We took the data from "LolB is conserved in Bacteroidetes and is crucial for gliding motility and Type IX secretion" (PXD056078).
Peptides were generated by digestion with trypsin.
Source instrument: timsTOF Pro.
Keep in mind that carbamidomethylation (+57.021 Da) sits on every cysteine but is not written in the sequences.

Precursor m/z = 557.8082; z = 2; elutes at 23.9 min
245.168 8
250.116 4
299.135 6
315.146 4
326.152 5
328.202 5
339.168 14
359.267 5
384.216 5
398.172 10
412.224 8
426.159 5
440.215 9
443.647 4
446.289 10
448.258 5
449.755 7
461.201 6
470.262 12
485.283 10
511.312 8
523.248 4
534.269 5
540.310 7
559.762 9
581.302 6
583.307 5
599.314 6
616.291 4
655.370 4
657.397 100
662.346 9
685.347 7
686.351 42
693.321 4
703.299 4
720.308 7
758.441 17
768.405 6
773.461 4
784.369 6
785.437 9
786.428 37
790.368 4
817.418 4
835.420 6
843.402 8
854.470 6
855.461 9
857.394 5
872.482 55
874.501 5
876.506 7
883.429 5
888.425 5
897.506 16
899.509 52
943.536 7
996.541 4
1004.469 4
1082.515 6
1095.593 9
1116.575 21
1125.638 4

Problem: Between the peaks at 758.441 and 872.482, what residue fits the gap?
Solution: The spacing of 114.041 matches asparagine (N), whose residue mass is 114.043.

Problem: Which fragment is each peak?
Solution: 359.267 is y_3 | 446.289 is y_4 | 657.397 is y_6 | 758.441 is y_7 | 872.482 is y_8 | 854.470 is y_8-H2O | 855.461 is y_8-NH3 | 339.168 is b_3-H2O | 440.215 is b_4-H2O | 299.135 is internal PNS

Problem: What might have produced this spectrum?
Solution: EINTPNSIVK
P(correct): 0.99
Competing matches: -

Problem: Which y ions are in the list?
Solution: y3, y4, y6, y7 and y8.

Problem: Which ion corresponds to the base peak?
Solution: At m/z 657.397: y_6, corresponding to the last 6 residues (PNSIVK), charge 1+.

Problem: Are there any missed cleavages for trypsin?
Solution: Zero.